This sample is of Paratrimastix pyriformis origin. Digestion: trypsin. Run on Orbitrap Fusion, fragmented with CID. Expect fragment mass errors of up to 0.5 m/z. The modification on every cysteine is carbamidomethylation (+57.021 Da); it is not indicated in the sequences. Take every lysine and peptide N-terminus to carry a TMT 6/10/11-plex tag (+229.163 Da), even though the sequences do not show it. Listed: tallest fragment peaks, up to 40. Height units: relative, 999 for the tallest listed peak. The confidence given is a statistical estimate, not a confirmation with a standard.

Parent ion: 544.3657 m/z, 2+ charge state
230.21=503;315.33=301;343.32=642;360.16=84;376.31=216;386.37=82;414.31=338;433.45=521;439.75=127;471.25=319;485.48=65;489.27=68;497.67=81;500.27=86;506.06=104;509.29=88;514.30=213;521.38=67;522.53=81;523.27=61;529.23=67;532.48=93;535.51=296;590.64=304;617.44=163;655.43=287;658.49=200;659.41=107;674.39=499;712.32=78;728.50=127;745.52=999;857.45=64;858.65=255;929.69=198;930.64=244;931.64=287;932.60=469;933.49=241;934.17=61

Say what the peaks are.
y1 (376.31), y2 (433.45), y4 (617.44), y5 (674.39), y6 (745.52), b1 (343.32), b2 (414.31), b3 (471.25), b5 (655.43), y3-NH3 (529.23), y6-NH3 (728.50), a1 (315.33), a2 (386.37), parent-H2O(2+) (535.51)

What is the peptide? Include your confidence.
IAGAIGK
Estimated confidence: 0.95

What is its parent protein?
Aminoacyl-histidine dipeptidase (PAPYR_8280, A0ABQ8UAY5), residues 285 to 291.

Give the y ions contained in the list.
y1, y2, y4, y5 and y6.

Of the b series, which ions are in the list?
b1, b2, b3 and b5.